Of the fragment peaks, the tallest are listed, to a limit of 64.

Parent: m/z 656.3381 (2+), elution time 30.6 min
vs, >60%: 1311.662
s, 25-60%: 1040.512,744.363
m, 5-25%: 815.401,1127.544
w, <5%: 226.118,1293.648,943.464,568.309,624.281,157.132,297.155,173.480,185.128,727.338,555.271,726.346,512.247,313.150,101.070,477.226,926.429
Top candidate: ALSPQAPGSRGAEA (good, 90%)
PTMs: none
Monoisotopic mass: 1310.6579 Da
Explained intensity: 95%
Cleavages seen: 5 of 13
Protein: E3 ubiquitin-protein ligase RNF128 (RNF128, Q8TEB7)
Residues: 28-41
Taxon: Homo sapiens
Peak assignments: 101.07: immonium Q | 157.13: a2 | 185.13: b2 | 226.12: internal PQ | 297.16: internal PQA | 313.15: internal SPQ | 512.25: y11-NH3++ | 555.27: y12-H2O++ | 568.31: b6 | 726.35: y8-H2O | 727.34: y8-NH3 | 744.36: y8 | 815.40: y9 | 926.43: y10-NH3 | 943.46: y10 | 1040.51: y11 | 1127.54: y12 | 1311.66: parent

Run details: The biological source of the sample is Homo sapiens. Enzyme: none (no digestion step). Analysis was carried out on Orbitrap Fusion.